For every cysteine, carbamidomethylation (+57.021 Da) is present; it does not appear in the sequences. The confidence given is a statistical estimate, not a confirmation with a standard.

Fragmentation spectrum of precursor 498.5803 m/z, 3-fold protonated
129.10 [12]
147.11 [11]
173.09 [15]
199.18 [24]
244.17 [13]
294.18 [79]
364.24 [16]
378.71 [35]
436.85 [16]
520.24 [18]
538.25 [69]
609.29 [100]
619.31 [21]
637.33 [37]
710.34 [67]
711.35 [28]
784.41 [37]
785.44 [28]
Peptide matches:
- IIHESGFTAEDFK [near certain]
PTMs: none
Calculated mass: 1492.7198 Da
Bond coverage: 7 of 12
From protein: G protein alpha o subunit (Galphao, P16378)
Stretches of unproven order: I1-H3, E4-G6, E10-D11
Ions assigned: 129.10 [y1-H2O]; 147.11 [y1]; 199.18 [a2]; 294.18 [y2]; 364.24 [b3]; 520.24 [y4-H2O]; 538.25 [y4]; 609.29 [y5]; 619.31 [b6-H2O]; 637.33 [b6]; 710.34 [y6]; 784.41 [b7]

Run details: Origin (species): Drosophila melanogaster. Sample conditions: strain: S2 cells; material: nuclear extract; extract: immunoprecipitation eluate. Digestion was done with trypsin. Instrument | Orbitrap Fusion Lumos.